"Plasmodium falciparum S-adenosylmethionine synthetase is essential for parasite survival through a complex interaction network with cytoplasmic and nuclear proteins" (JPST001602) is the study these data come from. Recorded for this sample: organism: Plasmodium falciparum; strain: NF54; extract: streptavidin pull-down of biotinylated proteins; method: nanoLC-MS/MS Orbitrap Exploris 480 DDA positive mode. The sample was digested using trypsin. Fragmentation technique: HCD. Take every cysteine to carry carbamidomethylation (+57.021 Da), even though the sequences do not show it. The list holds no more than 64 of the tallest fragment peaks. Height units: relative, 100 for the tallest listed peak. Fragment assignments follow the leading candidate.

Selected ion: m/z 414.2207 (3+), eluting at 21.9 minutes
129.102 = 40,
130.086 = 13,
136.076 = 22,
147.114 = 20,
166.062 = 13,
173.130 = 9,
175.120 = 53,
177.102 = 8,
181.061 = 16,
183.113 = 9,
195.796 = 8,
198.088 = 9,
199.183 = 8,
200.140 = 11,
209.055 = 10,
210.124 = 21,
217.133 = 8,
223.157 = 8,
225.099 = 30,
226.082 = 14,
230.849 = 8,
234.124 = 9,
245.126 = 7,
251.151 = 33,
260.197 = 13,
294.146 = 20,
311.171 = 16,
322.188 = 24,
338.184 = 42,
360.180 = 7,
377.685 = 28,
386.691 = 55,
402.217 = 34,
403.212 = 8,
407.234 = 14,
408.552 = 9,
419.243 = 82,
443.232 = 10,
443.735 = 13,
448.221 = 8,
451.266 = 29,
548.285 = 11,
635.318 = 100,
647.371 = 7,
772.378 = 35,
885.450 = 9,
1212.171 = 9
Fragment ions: 175.120 = y1 +R, 322.188 = y2 +F, 419.243 = y3 +P, 210.124 = y3 2+, 548.285 = y4 +E, 635.318 = y5 +S, 772.378 = y6 +H, 386.691 = y6 2+, 885.450 = y7 +I, 443.232 = y7 2+, 402.217 = y3-NH3, 377.685 = y6-H2O 2+, 225.099 = b2-H2O, 226.082 = b2-NH3, 338.184 = b3-H2O, 451.266 = b4-H2O, 223.157 = internal IH-CO, 251.151 = internal IH
Proposed peptide: QNIIHSEPFR
ID confidence: 99%
Next best: none in contention
Molecular formula: C55H85N17O16
Theoretical neutral mass: 1239.6360 Da
Bonds covered: 7 of 9
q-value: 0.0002
Order taken from the database: Q1-I3